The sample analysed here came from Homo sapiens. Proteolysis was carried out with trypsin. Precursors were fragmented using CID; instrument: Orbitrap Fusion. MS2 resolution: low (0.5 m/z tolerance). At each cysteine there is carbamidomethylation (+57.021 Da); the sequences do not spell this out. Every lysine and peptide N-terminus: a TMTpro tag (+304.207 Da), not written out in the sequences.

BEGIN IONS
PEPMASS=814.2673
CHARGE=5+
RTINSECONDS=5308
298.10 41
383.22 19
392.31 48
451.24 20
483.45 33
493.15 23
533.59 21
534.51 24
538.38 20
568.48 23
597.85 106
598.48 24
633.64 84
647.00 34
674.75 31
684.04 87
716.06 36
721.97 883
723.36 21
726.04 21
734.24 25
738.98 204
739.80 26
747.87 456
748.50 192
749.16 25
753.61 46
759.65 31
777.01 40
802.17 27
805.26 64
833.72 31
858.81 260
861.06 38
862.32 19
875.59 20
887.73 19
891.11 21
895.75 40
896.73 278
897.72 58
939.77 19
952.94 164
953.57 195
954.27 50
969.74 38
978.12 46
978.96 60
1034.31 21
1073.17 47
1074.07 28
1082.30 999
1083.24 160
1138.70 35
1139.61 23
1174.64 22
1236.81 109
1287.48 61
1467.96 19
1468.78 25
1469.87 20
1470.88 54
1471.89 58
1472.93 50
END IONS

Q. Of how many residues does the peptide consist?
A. A total of 26 residues.

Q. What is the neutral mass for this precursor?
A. 4066.300 Da, where the mass equals 5 times (m/z − 1.00728).

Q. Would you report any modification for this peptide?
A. No, nothing to report.

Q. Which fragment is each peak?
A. {"451.24": "y1 +K", "777.01": "y8^2", "833.72": "y9^2 +I", "969.74": "y12^2 +GTN", "1082.30": "y14^2 +PQ", "721.97": "y14^3", "1138.70": "y15^2 +I", "1287.48": "y18^2 +PEA", "858.81": "y18^3", "483.45": "b3^2 +KEV", "633.64": "b6^2 +TQA", "684.04": "b7^2 +T", "747.87": "b8^2 +Q", "861.06": "b10^2 +PE", "896.73": "b11^2 +A", "738.98": "b8-H2O^2", "597.85": "b5^2 or y5^2"}

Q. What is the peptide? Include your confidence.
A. KEVTQATQPEAIPQGTNITEEKPGRK
Match confidence: 0.99